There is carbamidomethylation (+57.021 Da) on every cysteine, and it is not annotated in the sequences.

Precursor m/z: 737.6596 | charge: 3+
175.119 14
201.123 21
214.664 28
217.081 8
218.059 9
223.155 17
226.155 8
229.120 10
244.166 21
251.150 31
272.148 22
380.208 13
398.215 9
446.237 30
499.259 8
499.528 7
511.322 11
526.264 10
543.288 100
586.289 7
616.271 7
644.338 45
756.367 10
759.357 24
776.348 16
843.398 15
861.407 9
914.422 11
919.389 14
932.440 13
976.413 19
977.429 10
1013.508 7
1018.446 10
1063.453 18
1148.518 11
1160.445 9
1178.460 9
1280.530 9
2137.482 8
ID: HLFTSTSSATDSGCDTPPSSR, probability 99%
Formula: C89H139N27O37S; Calculated monoisotopic mass: 2209.9546 Da; Share of listed intensity explained: 74%; Cleavages seen: 15 of 20; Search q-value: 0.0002; Protein match: Solute carrier organic anion transporter family member 4A1 (Slco4a1, Q8K078); Residues: 17-37; Taxon: Mus musculus
Matched peaks:
175.119 14 y1
201.123 21 n/a
214.664 28 n/a
217.081 8 TD internal
218.059 9 GC internal
223.155 17 a2
226.155 8 n/a
229.120 10 n/a
244.166 21 n/a
251.150 31 b2
272.148 22 y5 2+
380.208 13 b3-H2O
398.215 9 b3
446.237 30 y4
499.259 8 b4
499.528 7 n/a
511.322 11 n/a
526.264 10 y5-NH3
543.288 100 y5
586.289 7 b5
616.271 7 n/a
644.338 45 y6
756.367 10 b7-H2O
759.357 24 y7
776.348 16 n/a
843.398 15 b8-H2O
861.407 9 b8
914.422 11 b9-H2O
919.389 14 y8
932.440 13 b9
976.413 19 y9
977.429 10 n/a
1013.508 7 n/a
1018.446 10 n/a
1063.453 18 y10
1148.518 11 b11
1160.445 9 y11-H2O
1178.460 9 y11
1280.530 9 n/a
2137.482 8 n/a

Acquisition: Organisms in this study: Bos taurus and Mus musculus. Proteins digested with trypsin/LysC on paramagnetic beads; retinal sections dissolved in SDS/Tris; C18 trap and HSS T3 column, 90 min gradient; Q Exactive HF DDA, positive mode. Sample conditions: material: retina serial section; section number: 5. Enzyme used for proteolysis: trypsin. Instrument = Q Exactive HF; fragmentation = HCD.